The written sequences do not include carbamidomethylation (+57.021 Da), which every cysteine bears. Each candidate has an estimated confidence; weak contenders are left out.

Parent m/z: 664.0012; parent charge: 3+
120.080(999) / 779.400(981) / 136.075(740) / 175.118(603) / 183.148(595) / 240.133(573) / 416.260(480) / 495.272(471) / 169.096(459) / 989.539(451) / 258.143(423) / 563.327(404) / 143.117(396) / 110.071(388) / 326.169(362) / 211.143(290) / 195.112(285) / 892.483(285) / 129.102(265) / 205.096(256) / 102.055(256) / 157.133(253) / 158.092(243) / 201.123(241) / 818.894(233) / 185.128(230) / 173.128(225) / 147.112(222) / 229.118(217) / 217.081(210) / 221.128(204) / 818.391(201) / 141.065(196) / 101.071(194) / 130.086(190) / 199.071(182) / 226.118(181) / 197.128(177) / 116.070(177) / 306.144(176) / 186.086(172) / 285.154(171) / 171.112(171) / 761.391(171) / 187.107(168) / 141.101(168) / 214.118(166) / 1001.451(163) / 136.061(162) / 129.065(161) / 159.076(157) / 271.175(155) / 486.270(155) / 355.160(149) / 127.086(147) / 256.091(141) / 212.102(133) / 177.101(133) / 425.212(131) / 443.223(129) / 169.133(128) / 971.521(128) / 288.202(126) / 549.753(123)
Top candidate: VSAVNAEGASDPLDTFGAIR, 90%
Modified residues: none | Error: +0.7 ppm | Bonds covered: 9 of 19 | Species: Brugia malayi
Annotation:
101.071  internal-GA-CO
102.055  immonium E
120.080  immonium F
129.065  internal-GA
141.065  internal-SA-H2O
143.117  internal-AV-CO
157.133  internal-AI-CO
158.092  y(1)-NH3
159.076  internal-SA
169.096  b(2)-H2O
171.112  internal-AV
175.118  y(1)
177.101  internal-FG-CO
183.148  internal-PL-CO
185.128  internal-AI
186.086  internal-NA
187.107  b(2)
199.071  internal-DT-H2O
201.123  internal-LD-CO
205.096  internal-FG
211.143  internal-PL
214.118  internal-VN
217.081  internal-DT
229.118  internal-LD
240.133  b(3)-H2O
258.143  b(3)
271.175  y(2)-NH3
285.154  internal-AVN
288.202  y(2)
306.144  internal-TFG
326.169  internal-DPL
416.260  y(4)
486.270  y(9)-H2O++
495.272  y(9)++
563.327  y(5)
761.391  y(7)-H2O
779.400  y(7)
892.483  y(8)
971.521  y(9)-H2O
989.539  y(9)
1001.451  b(11)

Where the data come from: organism=Brugia malayi. Recorded for this sample: material: microfilariae; time: microfilariae; treatment: PNGase F deglycosylation in 18O water; extract: total tryptic peptides (no enrichment). The proteins were cleaved with trypsin. Recorded with HCD fragmentation (instrument: Q Exactive).